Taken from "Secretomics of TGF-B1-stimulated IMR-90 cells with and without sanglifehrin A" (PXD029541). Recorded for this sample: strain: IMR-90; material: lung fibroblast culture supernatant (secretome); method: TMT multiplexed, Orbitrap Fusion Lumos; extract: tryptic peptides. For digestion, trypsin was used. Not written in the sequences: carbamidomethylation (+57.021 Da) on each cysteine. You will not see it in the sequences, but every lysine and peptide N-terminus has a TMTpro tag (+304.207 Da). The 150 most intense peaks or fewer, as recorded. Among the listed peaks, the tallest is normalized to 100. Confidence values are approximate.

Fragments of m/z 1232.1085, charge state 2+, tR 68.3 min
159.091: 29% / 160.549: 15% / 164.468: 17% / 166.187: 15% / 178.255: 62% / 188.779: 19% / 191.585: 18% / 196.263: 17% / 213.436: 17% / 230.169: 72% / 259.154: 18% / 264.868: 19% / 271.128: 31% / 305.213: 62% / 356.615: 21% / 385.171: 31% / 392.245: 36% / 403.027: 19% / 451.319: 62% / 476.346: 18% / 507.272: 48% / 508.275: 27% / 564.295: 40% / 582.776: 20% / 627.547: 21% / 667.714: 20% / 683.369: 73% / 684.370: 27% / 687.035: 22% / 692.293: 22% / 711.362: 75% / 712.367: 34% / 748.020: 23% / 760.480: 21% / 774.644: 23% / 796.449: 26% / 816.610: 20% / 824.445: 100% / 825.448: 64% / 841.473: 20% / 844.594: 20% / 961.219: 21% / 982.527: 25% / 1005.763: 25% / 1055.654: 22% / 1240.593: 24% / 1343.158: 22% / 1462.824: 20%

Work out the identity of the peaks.
y1 +K	451.319
y4 +NFE	841.473
b1 +S	392.245
b2 +D	507.272
b3 +G	564.295
b4 +F	711.362
b5 +L	824.445
a4	683.369
a5	796.449
imm W	159.091
cleaved tag	305.213
b2+i	508.275
a4+i	684.370
b4+i	712.367
b5+i	825.448

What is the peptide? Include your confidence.
SDGFLWCSTTYNFEK - confident